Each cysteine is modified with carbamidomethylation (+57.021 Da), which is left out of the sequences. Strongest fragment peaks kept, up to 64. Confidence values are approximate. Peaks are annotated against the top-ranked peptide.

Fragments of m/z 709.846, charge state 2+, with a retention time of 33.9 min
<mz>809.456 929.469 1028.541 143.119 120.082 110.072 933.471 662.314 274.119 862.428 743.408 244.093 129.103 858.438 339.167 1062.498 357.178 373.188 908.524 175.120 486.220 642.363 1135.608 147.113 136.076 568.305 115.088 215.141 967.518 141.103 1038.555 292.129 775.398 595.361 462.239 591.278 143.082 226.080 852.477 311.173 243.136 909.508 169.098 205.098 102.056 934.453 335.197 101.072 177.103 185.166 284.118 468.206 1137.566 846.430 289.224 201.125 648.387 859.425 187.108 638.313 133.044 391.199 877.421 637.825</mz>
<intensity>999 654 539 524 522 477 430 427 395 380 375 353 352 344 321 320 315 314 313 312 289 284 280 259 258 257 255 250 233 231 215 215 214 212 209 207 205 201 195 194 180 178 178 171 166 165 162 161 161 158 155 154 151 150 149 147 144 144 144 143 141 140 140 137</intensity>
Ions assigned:
175.120	y1
462.239	y4
591.278	y5
662.314	y6
775.398	y7
862.428	y8
933.471	y9
1062.498	y10
244.093	b2
357.178	b3
486.220	b4
226.080	b2-H2O
339.167	b3-H2O
468.206	b4-H2O
101.072	Q immonium
102.056	E immonium
First choice: [Formyl]-QSLEASLAETEGR, probability 0.85 or something else, probability 0.15
PTMs: formylation on the N-terminus; Calculated mass: 1417.6685 Da; Intensity explained: 26%; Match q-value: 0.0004

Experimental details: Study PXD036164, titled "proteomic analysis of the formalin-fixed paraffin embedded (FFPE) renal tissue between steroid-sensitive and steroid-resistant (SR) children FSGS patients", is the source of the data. Species: Homo sapiens. Sample details: material: kidney biopsy, formalin-fixed paraffin-embedded; clinical group: focal segmental glomerulosclerosis (children). Enzyme: trypsin. Instrument: Q Exactive HF (fragmentation by HCD).